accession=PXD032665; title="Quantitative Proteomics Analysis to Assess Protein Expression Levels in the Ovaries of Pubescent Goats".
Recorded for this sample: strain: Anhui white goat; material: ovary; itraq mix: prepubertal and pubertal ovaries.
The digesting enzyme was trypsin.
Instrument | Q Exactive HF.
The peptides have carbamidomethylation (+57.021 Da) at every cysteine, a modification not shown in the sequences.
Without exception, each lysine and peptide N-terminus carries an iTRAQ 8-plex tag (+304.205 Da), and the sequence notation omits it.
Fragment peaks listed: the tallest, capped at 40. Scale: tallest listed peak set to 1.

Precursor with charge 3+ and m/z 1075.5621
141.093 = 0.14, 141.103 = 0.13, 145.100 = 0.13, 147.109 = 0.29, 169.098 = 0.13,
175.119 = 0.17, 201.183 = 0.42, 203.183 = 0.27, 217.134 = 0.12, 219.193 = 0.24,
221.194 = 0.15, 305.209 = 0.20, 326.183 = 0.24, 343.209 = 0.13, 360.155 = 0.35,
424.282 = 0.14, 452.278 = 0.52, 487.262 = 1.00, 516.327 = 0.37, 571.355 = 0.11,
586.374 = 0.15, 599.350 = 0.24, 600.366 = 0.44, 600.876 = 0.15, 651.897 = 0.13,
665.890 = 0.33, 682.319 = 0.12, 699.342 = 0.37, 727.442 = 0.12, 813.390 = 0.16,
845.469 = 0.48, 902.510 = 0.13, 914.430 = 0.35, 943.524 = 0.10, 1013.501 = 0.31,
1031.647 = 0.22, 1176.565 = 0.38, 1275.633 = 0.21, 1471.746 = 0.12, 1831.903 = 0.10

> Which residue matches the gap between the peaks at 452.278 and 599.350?
Spacing 147.072 -> phenylalanine (F), residue mass 147.068.

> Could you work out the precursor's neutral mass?
3223.664 Da [(m/z − 1.00728) × 3].

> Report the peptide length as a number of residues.
Peptide length = 23 residues.

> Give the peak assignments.
y1 +R at 175.119, y3 +PA at 343.209, y5 +GS at 487.262, y7 +PD at 699.342, y8 +N at 813.390, y9 +T at 914.430, y10 +V at 1013.501, y11 +Y at 1176.565, y12 +V at 1275.633, b1 +F at 452.278, b2 +F at 599.350, b3 +K at 1031.647, b3(2+) at 516.327, b6(2+) +PAM at 665.890, b9(2+) +PFD at 845.469, y3-NH3 at 326.183, y7-NH3 at 682.319, y14-CH4SO at 1471.746, a1 at 424.282, a2 at 571.355, internal-PA-CO at 141.103, internal-PA at 169.098, internal-PFD at 360.155

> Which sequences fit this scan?
FFKPAMPFDLM(ox)VYVTNPDGSPAR (secure, 99%)

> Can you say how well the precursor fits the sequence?
The error is -0.5 ppm, given a calculated m/z of 1075.5626.

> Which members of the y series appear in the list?
y1, y3, y5, y7, y8, y9, y10, y11 and y12.

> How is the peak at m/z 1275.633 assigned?
Peak m/z 1275.633 -> y12: the last 12 residues (VYVTNPDGSPAR), charge 1+.

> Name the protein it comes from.
Complement C3 (C3, Q2UVX4, Bos taurus), residues 362 to 384; the same sequence is also encoded elsewhere (other genes: 11).